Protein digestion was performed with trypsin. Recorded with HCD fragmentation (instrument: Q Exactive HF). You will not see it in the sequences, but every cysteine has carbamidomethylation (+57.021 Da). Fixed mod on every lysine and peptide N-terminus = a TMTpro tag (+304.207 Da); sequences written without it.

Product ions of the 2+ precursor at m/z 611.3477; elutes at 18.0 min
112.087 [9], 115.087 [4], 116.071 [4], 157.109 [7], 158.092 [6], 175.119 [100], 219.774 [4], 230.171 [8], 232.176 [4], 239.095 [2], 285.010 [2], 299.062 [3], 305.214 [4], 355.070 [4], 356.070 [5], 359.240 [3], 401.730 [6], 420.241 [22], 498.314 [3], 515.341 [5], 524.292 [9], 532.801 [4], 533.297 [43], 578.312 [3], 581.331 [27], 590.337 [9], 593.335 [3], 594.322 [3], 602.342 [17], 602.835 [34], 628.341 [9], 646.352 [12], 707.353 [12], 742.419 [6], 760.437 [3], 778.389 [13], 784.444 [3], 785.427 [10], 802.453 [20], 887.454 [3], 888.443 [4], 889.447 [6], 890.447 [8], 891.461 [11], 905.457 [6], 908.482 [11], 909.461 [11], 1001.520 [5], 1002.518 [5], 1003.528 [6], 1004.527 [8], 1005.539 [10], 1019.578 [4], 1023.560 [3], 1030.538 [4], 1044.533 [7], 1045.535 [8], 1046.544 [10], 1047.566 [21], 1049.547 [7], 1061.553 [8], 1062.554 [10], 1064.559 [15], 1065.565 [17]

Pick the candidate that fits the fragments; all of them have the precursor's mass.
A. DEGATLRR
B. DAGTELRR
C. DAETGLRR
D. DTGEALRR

Candidate D.

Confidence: 0.99
Peak labels:
y1 175.12
y4 515.34
y7 802.45
y7++ 401.73
b1 420.24
b3 578.31
b4 707.35
b5 778.39
b7 1047.57
b7++ 524.29
y1-H2O 157.11
y1-NH3 158.09
y4-NH3 498.31
y7-H2O 784.44
y7-NH3 785.43
a7 1019.58
precursor-H2O++ 602.34
precursor-NH3++ 602.84
immonium R-NH3 112.09
intact tag 305.21